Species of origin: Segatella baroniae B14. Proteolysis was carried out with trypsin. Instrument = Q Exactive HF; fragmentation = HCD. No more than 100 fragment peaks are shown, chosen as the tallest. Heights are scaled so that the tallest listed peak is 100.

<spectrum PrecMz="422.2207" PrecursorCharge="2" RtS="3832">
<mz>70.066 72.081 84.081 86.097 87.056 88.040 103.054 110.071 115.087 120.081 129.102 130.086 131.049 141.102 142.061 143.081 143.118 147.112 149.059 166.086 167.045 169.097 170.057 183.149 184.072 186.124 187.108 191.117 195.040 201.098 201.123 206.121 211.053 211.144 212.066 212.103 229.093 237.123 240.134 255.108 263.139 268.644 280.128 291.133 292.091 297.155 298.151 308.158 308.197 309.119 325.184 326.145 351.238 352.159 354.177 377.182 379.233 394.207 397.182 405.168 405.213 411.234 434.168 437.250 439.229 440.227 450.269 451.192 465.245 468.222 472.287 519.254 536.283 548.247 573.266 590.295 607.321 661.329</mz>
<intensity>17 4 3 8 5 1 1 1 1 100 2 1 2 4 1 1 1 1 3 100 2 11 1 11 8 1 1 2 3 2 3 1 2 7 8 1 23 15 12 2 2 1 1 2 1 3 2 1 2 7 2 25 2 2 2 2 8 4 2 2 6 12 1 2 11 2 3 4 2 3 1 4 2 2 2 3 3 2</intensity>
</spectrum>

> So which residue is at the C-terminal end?
F = phenylalanine.

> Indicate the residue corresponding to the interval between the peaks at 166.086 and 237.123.
The gap is 71.037, which matches alanine (A), residue mass 71.037.

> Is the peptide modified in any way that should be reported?
No reportable modification.

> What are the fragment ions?
P immonium (70.066), L/I immonium (86.097), a1 (87.056), int AA-28 (115.087), F immonium (120.081), int PA-28 (141.102), int AA (143.081), y1 (166.086), int PA (169.097), int PL-28 (183.149), a2 (201.098), int PL (211.144), b2-17 (212.066), int NP (212.103), b2 (229.093), y2 (237.123), int PAA (240.134), a3 (298.151), y3 (308.158), int PLP (308.197), b3-17 (309.119), int NPL (325.184), b3 (326.145), int PLPA (379.233), y4 (405.213), a4 (411.234), b4 (439.229), int PLPAA (450.269), b5-17 (519.254), b5 (536.283), b6-17 (590.295), b6 (607.321), b7-17 (661.329)

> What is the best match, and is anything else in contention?
1) NNPLPAAF 0.99